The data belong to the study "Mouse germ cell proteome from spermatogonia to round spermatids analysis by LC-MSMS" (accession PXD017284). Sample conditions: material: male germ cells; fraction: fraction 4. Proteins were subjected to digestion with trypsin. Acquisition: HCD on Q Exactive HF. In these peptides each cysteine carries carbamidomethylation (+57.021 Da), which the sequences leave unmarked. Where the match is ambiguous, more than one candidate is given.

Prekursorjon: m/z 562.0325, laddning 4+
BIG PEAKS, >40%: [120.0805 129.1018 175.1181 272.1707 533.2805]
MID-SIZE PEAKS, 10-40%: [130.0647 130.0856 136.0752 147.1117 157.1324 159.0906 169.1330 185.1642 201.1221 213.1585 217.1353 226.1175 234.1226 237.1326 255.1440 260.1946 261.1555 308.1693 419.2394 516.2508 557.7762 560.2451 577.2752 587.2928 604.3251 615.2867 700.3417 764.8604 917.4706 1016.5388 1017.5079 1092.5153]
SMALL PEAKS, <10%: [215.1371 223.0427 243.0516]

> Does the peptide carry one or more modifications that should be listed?
Negative.

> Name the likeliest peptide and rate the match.
  KGVCDQSFGIHVAELANFPR (confidence 0.99)

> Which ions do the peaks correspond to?
  120.0805 imm(F)
  175.1181 y1
  237.1326 int. HV
  255.1440 y2-NH3
  272.1707 y2
  308.1693 int. GIH
  419.2394 y3
  516.2508 y4-NH3
  533.2805 y4
  557.7762 prec-NH3^4
  560.2451 b5
  587.2928 y5-NH3
  604.3251 y5
  615.2867 b11^2
  700.3417 b13^2
  764.8604 b14^2
  917.4706 y8
  1016.5388 y9
  1092.5153 b10

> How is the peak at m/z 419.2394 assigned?
m/z 419.2394 = y3; the last 3 residues (FPR), charge 1+.